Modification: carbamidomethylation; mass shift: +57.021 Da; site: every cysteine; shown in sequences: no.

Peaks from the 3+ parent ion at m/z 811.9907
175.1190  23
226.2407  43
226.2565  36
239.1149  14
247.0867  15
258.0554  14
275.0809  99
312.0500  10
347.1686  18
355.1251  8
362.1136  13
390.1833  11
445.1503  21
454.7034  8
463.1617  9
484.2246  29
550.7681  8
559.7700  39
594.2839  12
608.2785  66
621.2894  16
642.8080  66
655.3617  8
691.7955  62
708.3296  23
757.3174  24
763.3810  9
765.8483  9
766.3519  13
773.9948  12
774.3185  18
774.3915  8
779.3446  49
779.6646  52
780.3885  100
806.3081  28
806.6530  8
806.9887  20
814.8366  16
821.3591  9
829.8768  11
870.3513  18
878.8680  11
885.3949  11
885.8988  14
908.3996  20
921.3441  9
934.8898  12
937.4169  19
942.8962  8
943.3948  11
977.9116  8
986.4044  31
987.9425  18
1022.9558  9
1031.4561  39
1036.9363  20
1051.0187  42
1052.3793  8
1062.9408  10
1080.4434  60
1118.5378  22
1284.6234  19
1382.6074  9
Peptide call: NCSTSQQDMPS(+79.97)PIESAHHGDR (very high)
Precursor error: +1.1 ppm
Explained intensity: 65%
Backbone bonds with an ion: 15 of 20
Ions assigned:
m/z 175.1190: y1
m/z 247.0867: a2
m/z 258.0554: b2-NH3
m/z 275.0809: b2
m/z 347.1686: y3
m/z 362.1136: b3
m/z 390.1833: y7(2+)
m/z 445.1503: b4-H2O
m/z 454.7034: y8(2+)
m/z 463.1617: b4
m/z 484.2246: y4
m/z 550.7681: y10-H2O(2+)
m/z 559.7700: y10(2+)
m/z 594.2839: y11-H3PO4(2+)
m/z 621.2894: y5
m/z 642.8080: y12-H3PO4(2+)
m/z 691.7955: y12(2+)
m/z 708.3296: y13-H3PO4(2+)
m/z 757.3174: y13(2+)
m/z 765.8483: y14-H3PO4(2+)
m/z 766.3519: y14-H3PO4(2+) M+1
m/z 779.3446: y7
m/z 806.3081: b7
m/z 814.8366: y14(2+)
m/z 829.8768: y15-H3PO4(2+)
m/z 870.3513: y15-NH3(2+)
m/z 878.8680: y15(2+)
m/z 908.3996: y8
m/z 921.3441: b8
m/z 937.4169: y17-H3PO4(2+)
m/z 942.8962: y16(2+)
m/z 943.3948: y16(2+) M+1
m/z 986.4044: y17(2+)
m/z 987.9425: y18-H3PO4(2+)
m/z 1031.4561: y19-H3PO4(2+)
m/z 1036.9363: y18(2+)
m/z 1052.3793: b9
m/z 1080.4434: y19(2+)
m/z 1118.5378: y10
m/z 1284.6234: y12-H3PO4
m/z 1382.6074: y12

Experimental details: The sample was sourced from Arabidopsis thaliana. Phosphopeptides enriched by HAMMOC (hydroxy acid-modified metal oxide chromatography); label-free quantification by data-dependent acquisition on a Q Exactive. Conditions of this sample: strain: Col-0; genotype: wild type; material: root; treatment: abscisic acid (ABA); dose: 50 µM; time: 0 min; extract: phosphopeptide enrichment (HAMMOC). Proteins were cut into peptides with trypsin. Spectra were recorded on Q Exactive using HCD fragmentation.